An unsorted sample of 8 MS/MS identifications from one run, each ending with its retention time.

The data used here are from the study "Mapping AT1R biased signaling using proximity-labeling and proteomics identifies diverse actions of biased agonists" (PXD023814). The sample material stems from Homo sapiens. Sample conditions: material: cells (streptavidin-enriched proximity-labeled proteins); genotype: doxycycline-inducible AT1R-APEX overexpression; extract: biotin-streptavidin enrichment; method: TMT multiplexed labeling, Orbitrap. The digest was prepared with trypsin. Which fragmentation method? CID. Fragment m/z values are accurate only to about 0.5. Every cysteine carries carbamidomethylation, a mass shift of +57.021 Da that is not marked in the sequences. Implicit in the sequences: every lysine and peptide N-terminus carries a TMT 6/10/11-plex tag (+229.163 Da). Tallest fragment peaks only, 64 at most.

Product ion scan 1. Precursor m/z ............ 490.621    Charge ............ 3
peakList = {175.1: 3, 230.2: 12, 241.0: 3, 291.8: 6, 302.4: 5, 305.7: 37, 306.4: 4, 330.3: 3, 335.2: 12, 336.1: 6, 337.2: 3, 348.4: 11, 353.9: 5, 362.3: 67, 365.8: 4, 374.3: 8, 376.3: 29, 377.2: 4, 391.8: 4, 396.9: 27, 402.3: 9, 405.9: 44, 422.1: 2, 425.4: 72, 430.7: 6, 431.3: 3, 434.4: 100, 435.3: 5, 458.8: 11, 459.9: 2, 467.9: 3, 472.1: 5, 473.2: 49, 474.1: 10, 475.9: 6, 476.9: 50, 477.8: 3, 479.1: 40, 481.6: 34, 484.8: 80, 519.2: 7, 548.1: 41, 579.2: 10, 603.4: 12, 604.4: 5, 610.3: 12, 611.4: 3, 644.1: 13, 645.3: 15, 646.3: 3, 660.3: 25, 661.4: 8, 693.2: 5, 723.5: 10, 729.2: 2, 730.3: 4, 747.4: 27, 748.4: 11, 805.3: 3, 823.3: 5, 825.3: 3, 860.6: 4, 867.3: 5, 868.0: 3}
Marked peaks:
- y1 +K, 376.3
- y3 +LN, 603.4
- y4 +G, 660.3
- y5 +S, 747.4
- y5++, 374.3
- y6 +L, 860.6
- b3 +NHE, 610.3
- b3++, 305.7
- b4 +L, 723.5
- b4++, 362.3
- b5++ +S, 405.9
- b6++ +G, 434.4
- b8++ +LN, 548.1
- b5-H2O++, 396.9
- b6-H2O++, 425.4
- precursor-H2O+++, 484.8
- y1 isotope, 377.2
- y3 isotope, 604.4
- b3 isotope, 611.4
- y4 isotope, 661.4
- y5 isotope, 748.4
Sequence: NHELSGLNK
Estimated probability: 0.99
Elution time: 10.2 minutes

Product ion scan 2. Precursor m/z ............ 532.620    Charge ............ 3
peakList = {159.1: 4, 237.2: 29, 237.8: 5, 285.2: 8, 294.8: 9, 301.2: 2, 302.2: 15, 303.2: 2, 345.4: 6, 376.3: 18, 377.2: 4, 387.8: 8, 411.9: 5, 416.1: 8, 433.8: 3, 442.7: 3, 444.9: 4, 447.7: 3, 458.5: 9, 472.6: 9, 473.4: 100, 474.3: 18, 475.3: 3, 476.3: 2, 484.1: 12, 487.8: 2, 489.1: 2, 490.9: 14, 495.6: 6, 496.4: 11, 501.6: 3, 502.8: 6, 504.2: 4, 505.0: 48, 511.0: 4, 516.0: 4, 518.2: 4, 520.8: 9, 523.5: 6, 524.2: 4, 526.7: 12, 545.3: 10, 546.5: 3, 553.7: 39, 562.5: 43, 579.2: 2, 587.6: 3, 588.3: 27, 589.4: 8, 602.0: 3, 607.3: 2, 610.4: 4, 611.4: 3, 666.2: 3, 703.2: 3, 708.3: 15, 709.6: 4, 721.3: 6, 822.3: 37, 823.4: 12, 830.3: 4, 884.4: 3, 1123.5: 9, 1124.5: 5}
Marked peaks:
- y1 +K, 376.3
- y2 +P, 473.4
- y2++, 237.2
- y3 +D, 588.3
- y3++, 294.8
- y4++ +W, 387.8
- y5++ +N, 444.9
- b3 +EVS, 545.3
- b4 +Y, 708.3
- b5 +N, 822.3
- b5++, 411.9
- b6++ +W, 505.0
- b7 +D, 1123.5
- b7++, 562.5
- b7-H2O++, 553.7
- W immonium, 159.1
- y1 isotope, 377.2
- y2 isotope, 474.3
- b3 isotope, 546.5
- y3 isotope, 589.4
- b5 isotope, 823.4
- b7 isotope, 1124.5
Sequence: EVSYNWDPK
Estimated probability: 0.99
Elution time: 33.9 minutes

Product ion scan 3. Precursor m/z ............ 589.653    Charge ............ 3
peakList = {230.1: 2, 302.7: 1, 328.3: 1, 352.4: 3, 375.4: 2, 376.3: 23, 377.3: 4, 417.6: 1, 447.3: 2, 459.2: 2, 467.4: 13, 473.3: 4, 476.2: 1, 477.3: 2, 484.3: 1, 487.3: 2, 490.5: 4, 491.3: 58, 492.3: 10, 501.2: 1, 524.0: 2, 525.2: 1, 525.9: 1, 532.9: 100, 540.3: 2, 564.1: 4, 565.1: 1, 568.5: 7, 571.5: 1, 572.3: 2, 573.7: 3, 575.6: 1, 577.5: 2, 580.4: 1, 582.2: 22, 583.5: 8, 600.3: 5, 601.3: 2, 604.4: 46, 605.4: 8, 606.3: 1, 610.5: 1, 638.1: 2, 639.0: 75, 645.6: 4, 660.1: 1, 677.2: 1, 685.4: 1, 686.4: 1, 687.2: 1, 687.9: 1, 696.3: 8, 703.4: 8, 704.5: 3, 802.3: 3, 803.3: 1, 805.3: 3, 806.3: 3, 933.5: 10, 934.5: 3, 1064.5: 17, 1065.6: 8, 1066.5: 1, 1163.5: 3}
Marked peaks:
- y1 +K, 376.3
- y2 +D, 491.3
- y3 +L, 604.4
- y4 +V, 703.4
- y4++, 352.4
- b3 +EQL, 600.3
- b5 +SD, 802.3
- b6 +M, 933.5
- b6++, 467.4
- b7 +M, 1064.5
- b7++, 532.9
- b8 +V, 1163.5
- b9++ +L, 639.0
- b10++ +D, 696.3
- y2-H2O, 473.3
- b8++ or b3-H2O, 582.2
- y1 isotope, 377.3
- y2 isotope, 492.3
- b3 isotope, 601.3
- y3 isotope, 605.4
- y4 isotope, 704.5
- b5 isotope, 803.3
- b6 isotope, 934.5
- b7 isotope, 1065.6
Sequence: EQLSDMMVLDK
Estimated probability: 0.99
Elution time: 56.6 minutes

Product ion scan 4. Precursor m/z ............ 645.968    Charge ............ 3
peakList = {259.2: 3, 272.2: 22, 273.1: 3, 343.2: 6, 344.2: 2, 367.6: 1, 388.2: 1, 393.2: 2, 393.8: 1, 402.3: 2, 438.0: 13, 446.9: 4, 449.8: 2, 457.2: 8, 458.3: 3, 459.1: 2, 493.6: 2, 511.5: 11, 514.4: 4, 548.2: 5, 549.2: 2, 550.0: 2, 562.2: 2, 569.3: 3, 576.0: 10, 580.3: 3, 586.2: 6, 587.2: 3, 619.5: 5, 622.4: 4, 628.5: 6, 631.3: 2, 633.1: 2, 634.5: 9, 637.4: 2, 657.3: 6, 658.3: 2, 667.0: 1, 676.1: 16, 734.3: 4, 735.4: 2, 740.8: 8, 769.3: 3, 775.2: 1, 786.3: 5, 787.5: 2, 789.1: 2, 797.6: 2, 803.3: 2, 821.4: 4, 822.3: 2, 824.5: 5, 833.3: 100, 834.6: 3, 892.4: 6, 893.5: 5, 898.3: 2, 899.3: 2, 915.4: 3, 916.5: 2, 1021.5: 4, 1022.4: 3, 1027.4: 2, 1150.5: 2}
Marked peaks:
- y2 +PR, 272.2
- y3 +A, 343.2
- y4 +N, 457.2
- y5 +E, 586.2
- y6 +A, 657.3
- y7 +E, 786.3
- y8 +E, 915.4
- b3 +GTC, 548.2
- b5 +VS, 734.3
- b6 +S, 821.4
- b7 +A, 892.4
- b8 +E, 1021.5
- b8++, 511.5
- b9 +E, 1150.5
- b9++, 576.0
- b11++ +EA, 676.1
- b14++ +ENA, 833.3
- y5-NH3, 569.3
- y8-NH3, 898.3
- y9-NH3, 1027.4
- a1, 259.2
- b3 isotope, 549.2
- y6 isotope, 658.3
- b5 isotope, 735.4
- y7 isotope, 787.5
- b6 isotope, 822.3
- b7 isotope, 893.5
- y8-NH3 isotope, 899.3
- b8 isotope, 1022.4
Sequence: GTCVSSAEEEAENAPR
Estimated probability: 0.99
Elution time: 11.0 minutes

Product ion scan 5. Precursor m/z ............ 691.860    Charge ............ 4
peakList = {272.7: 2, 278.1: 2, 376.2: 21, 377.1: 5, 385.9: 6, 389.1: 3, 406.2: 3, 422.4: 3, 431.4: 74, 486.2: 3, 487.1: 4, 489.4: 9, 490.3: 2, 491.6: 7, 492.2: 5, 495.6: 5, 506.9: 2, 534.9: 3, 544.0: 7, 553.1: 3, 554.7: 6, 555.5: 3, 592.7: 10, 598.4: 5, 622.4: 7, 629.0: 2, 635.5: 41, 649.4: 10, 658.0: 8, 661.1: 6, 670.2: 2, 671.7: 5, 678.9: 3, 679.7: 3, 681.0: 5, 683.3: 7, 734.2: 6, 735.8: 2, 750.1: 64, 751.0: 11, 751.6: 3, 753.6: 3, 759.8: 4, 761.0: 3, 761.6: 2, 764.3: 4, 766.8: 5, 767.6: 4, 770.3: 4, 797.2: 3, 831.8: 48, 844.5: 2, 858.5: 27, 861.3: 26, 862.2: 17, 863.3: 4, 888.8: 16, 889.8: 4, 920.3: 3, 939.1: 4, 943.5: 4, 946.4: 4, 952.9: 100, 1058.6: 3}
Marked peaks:
- y1 +K, 376.2
- y2 +L, 489.4
- y3 +C, 649.4
- y4 +D, 764.3
- y5 +P, 861.3
- y5++, 431.4
- b3 +AAD, 487.1
- b10++, 622.4
- b13++ +AAL, 750.1
- b14++ +Y, 831.8
- b15++ +N, 888.8
- b16++ +Q, 952.9
- b18++ +PD, 1058.6
- y1 isotope, 377.1
- y2 isotope, 490.3
- y5 isotope, 862.2
Sequence: AADGNTALHYAALYNQPDCLK
Estimated probability: 0.99
Elution time: 46.2 minutes

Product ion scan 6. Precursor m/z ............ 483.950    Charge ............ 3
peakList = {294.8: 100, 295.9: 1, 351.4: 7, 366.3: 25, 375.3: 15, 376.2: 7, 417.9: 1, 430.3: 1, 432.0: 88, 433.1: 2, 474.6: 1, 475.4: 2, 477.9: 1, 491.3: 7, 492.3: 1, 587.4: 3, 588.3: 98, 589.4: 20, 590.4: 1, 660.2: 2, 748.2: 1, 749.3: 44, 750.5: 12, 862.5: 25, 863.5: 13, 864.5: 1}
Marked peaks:
- y2 +DK, 491.3
- y3 +P, 588.3
- y3++, 294.8
- y4++ +L, 351.4
- b5, 749.3
- b5++, 375.3
- b6 +L, 862.5
- b6++, 432.0
- b5-H2O++, 366.3
- y3 isotope, 589.4
- b5 isotope, 750.5
- b6 isotope, 863.5
Sequence: DFVSALPDK
Estimated probability: 0.99
Elution time: 42.9 minutes

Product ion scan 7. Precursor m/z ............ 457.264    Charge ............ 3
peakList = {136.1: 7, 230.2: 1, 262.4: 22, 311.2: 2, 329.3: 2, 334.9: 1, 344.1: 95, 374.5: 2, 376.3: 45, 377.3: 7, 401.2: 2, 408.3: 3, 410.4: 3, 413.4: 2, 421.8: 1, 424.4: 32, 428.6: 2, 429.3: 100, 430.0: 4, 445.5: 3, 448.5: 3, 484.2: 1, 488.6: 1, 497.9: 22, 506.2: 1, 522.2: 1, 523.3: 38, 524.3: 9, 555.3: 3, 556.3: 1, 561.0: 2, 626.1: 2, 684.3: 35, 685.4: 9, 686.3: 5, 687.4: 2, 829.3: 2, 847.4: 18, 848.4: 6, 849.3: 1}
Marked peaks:
- y1 +K, 376.3
- y2 +F, 523.3
- y2++, 262.4
- y3++ +Y, 344.1
- b3 +VPE, 555.3
- b4 +E, 684.3
- b5 +Y, 847.4
- b5++, 424.4
- b6++ +F, 497.9
- Y immonium, 136.1
- y1 isotope, 377.3
- y2 isotope, 524.3
- b3 isotope, 556.3
- b4 isotope, 685.4
- b5 isotope, 848.4
Sequence: VPEEYFK
Estimated probability: 0.99
Elution time: 34.7 minutes

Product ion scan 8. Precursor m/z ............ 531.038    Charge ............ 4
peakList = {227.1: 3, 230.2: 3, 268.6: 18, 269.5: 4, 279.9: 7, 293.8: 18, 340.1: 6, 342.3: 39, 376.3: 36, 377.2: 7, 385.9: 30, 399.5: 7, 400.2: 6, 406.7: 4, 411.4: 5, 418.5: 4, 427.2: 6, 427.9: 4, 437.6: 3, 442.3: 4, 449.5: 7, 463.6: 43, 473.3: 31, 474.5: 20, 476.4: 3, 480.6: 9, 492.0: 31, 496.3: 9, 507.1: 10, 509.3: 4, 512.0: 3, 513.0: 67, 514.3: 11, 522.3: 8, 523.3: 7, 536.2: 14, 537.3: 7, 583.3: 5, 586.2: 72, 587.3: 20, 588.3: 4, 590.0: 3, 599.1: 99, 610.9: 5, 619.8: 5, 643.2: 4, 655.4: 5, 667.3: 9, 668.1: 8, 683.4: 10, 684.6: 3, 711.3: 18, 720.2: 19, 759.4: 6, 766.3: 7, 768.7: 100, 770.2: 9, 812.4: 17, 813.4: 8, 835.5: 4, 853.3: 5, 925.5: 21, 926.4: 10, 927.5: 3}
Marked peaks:
- y1 +K, 376.3
- y2 +C, 536.2
- y2++, 268.6
- y4++ +SF, 385.9
- y8++, 599.1
- y11++ +PEI, 768.7
- b2 +NE, 473.3
- b3 +I, 586.2
- b3++, 293.8
- b5 +PE, 812.4
- b6 +I, 925.5
- b9++ +PES, 619.8
- b10-H2O++, 667.3
- y3++ or b4++, 342.3
- y3 or b4, 683.4
- y10++ or b11++, 720.2
- y1 isotope, 377.2
- b3 isotope, 587.3
- b5 isotope, 813.4
- b6 isotope, 926.4
Sequence: NEIPEIPESISFCK
Estimated probability: 0.99
Elution time: 68.8 minutes